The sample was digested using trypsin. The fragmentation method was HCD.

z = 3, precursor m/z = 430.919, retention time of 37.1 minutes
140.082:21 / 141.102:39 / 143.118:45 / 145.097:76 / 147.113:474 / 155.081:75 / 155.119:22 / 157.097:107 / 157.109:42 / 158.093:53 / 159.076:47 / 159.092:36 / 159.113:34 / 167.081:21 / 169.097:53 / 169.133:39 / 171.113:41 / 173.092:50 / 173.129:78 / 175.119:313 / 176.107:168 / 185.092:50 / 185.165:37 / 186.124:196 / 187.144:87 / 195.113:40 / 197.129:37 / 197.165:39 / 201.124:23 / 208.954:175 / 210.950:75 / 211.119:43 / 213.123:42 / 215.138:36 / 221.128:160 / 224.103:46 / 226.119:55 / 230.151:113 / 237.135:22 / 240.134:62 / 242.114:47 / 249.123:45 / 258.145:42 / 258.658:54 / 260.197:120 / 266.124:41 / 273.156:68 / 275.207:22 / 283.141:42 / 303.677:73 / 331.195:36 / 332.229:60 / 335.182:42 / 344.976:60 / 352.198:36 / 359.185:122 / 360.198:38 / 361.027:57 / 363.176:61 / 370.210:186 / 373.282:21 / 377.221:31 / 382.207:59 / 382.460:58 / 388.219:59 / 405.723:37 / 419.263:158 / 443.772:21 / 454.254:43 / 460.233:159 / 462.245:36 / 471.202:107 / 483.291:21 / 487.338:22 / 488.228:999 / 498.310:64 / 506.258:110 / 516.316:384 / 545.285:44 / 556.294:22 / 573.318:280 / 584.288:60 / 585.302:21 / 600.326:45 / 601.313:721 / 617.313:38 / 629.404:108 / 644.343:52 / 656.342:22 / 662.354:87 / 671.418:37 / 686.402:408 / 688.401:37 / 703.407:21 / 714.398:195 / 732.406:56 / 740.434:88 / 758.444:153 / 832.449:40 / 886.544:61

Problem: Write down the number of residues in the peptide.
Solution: Residues: 12.

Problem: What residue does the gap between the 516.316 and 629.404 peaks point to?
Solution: The residue mass of leucine or isoleucine (L/I) is 113.084, which matches the gap of 113.088.

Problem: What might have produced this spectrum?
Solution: GVFTKELPSGKK
Estimated confidence: almost certain, 98%

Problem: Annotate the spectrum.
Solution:
| m/z | ion |
|---|---|
| 147.113 | y1 |
| 516.316 | y5 |
| 370.210 | internal PSGK |
| 419.263 | y4 |
| 758.444 | y7 |
| 506.258 | internal FTKE |
| 629.404 | y6 |
| 157.097 | b2 |
| 740.434 | y7-H2O |
| 662.354 | b6 |
| 273.156 | internal SGK |
| 498.310 | y5-H2O |
| 886.544 | y8 |
| 332.229 | y3 |
| 388.219 | b7^2+ |
| 258.658 | y5^2+ |
| 644.343 | b6-H2O |
| 242.114 | internal PSG |
| 224.103 | internal PSG-H2O |
| 377.221 | internal FTK |
| 275.207 | y2 |
| 443.772 | y8^2+ |

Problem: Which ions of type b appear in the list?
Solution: b2, b6 and b7.

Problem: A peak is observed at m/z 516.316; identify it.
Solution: That's y5 at m/z 516.316, in other words the last 5 residues (PSGKK), charge 1+.

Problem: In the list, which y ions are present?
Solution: y1, y2, y3, y4, y5, y6, y7 and y8.